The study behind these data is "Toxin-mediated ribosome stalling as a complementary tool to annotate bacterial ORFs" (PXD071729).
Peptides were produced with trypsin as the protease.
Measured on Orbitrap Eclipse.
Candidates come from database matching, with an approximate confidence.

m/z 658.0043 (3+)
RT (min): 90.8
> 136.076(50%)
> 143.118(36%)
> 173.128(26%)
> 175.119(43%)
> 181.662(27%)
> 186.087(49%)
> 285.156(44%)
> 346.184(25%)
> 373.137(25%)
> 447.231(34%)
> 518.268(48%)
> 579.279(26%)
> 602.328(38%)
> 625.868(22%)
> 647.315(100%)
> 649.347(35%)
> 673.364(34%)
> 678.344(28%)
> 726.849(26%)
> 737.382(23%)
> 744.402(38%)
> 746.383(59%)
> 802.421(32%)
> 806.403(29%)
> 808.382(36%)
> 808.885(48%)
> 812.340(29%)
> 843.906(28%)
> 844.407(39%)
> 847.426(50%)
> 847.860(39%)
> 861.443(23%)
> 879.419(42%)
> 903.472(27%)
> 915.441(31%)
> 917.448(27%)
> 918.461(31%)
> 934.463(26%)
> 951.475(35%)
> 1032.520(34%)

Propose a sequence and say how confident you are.
ANVIDVSPESLTVEATGNR, 99%

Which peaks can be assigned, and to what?
y1 175.119 | y3 346.184 | y4 447.231 | y5 518.268 | y6 647.315 | y7 746.383 | y8 847.426 | b2 186.087 | b3 285.156

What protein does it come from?
Putative acetolactate synthase small subunit (ilvH, P9WKJ3), residues 113 to 131.

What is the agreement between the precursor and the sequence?
Using the theoretical m/z of 658.0042, one obtains an error of +0.1 ppm.

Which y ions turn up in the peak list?
y1, y3, y4, y5, y6, y7 and y8.

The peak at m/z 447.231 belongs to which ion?
The signal at m/z 447.231 corresponds to y4, namely the last 4 residues (TGNR), charge 1+.